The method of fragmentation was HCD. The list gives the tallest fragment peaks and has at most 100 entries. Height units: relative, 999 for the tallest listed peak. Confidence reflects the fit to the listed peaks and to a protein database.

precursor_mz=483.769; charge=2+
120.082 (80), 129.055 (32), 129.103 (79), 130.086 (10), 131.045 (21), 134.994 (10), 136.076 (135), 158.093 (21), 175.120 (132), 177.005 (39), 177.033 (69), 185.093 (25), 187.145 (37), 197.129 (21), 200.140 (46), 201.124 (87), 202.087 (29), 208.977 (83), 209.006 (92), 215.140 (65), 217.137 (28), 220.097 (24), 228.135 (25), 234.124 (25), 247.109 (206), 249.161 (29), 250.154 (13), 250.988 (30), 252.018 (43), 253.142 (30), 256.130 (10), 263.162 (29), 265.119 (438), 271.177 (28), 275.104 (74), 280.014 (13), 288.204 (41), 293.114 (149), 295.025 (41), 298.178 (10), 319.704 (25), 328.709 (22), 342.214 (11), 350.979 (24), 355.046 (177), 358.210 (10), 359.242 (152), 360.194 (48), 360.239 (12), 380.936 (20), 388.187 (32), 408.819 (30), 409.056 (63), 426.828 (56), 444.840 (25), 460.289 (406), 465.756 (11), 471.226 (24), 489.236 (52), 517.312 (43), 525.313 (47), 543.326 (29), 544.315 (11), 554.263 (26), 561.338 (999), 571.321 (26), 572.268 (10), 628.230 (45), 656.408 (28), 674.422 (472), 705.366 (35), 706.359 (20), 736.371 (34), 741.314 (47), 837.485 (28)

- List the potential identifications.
  EYITTALR - 99%

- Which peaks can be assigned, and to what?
  y5 = 561.338 | y6 = 674.422 | a2 = 265.119 | y4 = 460.289 | y3 = 359.242 | b2 = 293.114 | Imm-Y = 136.076 | y1 = 175.120 | b2-H2O = 275.104 | internal-IT = 215.140 | b4-H2O = 489.236 | y2 = 288.204 | internal-IT-CO = 187.145 | b3-H2O = 388.187 | y5-H2O = 543.326 | y7 = 837.485 | y6-H2O = 656.408 | y2-NH3 = 271.177 | y6-H2O²⁺ = 328.709 | internal-IT-H2O = 197.129 | y1-NH3 = 158.093 | y3-NH3 = 342.214 | y5-NH3 = 544.315

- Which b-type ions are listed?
  b2.

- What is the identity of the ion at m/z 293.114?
  The ion at m/z 293.114 is b2, corresponding to the first 2 residues (EY), charge 1+.

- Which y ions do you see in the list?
  y1, y2, y3, y4, y5, y6 and y7.